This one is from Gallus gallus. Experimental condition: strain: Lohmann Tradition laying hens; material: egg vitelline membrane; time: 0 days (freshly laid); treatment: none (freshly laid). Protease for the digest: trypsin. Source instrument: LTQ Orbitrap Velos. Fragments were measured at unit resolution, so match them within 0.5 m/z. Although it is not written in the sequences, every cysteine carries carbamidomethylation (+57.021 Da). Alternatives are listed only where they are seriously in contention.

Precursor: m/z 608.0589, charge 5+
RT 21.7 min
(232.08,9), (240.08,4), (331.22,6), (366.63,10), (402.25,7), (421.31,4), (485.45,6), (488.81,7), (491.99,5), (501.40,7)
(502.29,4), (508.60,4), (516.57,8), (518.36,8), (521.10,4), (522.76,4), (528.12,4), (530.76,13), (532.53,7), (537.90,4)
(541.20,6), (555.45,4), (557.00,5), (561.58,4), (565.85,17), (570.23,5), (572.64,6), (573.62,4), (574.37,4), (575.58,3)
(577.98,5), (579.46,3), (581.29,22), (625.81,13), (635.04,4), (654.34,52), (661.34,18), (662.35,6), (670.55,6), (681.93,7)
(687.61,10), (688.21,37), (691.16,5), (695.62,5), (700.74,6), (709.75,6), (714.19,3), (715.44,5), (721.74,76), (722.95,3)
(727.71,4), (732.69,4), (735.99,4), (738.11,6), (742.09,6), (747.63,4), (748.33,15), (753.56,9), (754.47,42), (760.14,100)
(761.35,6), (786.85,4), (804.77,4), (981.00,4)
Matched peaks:
654.34	y(17)³⁺
721.74	y(19)³⁺
240.08	b(2)
501.40	b(4)
661.34	b(5)
760.14	y(20)³⁺ or b(6)
662.35	b(5) M+1
Proposed peptide: [-17.0265]-QKTCCVDTTSDFHTCQDKGGHCVSPK
Confidence: firm
Formula: C122H190N38O45S4; Calculated mass: 3035.2630 Da; Mass error: -1.6 ppm; Bonds covered: 5 of 25; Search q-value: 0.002